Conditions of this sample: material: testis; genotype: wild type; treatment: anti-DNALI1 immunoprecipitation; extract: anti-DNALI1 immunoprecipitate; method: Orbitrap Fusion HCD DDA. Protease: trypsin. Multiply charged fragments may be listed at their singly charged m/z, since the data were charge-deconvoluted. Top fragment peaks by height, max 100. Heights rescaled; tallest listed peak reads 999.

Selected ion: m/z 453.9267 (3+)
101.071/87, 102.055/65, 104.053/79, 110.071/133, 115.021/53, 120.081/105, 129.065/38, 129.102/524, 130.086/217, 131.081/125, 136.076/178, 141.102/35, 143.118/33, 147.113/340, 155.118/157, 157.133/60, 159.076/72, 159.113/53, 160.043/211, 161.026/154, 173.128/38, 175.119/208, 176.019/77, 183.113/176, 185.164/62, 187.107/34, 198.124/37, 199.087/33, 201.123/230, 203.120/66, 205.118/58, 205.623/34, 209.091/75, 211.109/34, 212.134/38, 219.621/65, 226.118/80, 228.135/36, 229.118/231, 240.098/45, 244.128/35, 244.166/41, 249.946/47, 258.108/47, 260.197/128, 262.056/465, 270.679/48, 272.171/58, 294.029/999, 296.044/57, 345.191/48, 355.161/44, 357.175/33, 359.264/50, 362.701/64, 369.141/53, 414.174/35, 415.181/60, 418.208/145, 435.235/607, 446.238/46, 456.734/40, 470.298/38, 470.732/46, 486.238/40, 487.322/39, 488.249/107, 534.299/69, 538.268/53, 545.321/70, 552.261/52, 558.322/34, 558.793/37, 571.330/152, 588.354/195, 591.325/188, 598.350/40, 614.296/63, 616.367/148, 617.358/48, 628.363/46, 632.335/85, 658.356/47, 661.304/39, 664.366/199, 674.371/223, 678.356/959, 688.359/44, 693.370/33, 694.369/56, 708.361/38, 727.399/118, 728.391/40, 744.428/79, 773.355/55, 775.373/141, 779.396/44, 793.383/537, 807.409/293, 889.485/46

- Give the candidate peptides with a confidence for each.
  KKDMLQEQVLK
Conf.: 99%

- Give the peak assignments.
  m/z 129.102: b2++
m/z 147.113: y1
m/z 130.086: y1-NH3
m/z 616.367: y5
m/z 260.197: y2
m/z 727.399: y6-NH3
m/z 101.071: Imm-Q
m/z 744.428: y6
m/z 104.053: Imm-M
m/z 102.055: Imm-E
m/z 359.264: y3
m/z 244.166: y4++
m/z 486.238: b4-NH3
m/z 487.322: y4
m/z 470.298: y4-NH3

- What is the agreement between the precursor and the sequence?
  m/z (calc) = 453.9270; error = -0.7 ppm.

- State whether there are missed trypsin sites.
  After K1 and K2; 2 in total.

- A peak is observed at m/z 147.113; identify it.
  Ion: y1. m/z: 147.113. Corresponds to the last residue (K), charge 1+.

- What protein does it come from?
  Interferon-inducible GTPase 5 (Irgc, Q8C262), residues 258 to 268.